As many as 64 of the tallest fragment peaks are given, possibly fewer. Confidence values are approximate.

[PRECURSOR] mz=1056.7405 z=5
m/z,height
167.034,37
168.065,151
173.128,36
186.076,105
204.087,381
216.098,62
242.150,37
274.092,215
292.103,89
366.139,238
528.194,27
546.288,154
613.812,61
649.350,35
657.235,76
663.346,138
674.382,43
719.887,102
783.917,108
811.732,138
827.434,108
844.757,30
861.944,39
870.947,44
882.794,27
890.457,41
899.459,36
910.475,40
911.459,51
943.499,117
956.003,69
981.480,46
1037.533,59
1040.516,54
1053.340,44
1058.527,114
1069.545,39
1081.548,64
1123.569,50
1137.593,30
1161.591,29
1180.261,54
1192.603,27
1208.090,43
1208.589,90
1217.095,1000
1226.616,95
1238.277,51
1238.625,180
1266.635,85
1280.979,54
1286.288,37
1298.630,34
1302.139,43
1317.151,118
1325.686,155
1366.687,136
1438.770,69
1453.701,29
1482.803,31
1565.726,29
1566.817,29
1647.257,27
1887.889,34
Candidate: unassigned
Neutral mass: 5278.666 Da

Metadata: The digestion used trypsin. Note that fragmentation was by HCD.